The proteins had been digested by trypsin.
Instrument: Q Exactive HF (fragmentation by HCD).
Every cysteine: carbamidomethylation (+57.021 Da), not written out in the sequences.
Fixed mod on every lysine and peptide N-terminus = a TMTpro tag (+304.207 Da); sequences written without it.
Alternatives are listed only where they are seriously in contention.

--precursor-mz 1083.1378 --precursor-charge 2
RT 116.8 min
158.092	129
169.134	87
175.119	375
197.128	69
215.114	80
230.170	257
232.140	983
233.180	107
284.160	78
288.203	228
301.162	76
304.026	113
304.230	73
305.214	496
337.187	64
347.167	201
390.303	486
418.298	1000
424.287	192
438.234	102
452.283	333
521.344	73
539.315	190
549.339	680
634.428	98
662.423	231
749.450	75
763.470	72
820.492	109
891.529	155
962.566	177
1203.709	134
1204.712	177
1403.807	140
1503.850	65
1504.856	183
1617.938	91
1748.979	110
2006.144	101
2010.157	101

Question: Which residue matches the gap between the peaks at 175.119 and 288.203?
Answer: The separation is 113.084, consistent with leucine or isoleucine (L/I) at residue mass 113.084.

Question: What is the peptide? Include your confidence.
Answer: LMITGAAPVSATVLTFLR (0.99)

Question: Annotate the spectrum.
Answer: {"y1": 175.119, "y2": 288.203, "y11": 1203.709, "y15": 1503.850, "b1": 418.298, "b2": 549.339, "b3": 662.423, "b4": 763.470, "b5": 820.492, "b6": 891.529, "b7": 962.566, "y1-NH3": 158.092, "a1": 390.303, "a2": 521.344, "a3": 634.428, "int. PV-CO": 169.134, "int. PV": 197.128, "int. PVS": 284.160, "tag ion": 305.214, "y11 13C": 1204.712}

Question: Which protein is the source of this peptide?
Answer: Long-chain-fatty-acid--CoA ligase 1 (Acsl1, P18163), residues 431 to 448.

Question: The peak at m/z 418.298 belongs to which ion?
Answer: It is b1 at m/z 418.298: the first residue (L), charge 1+.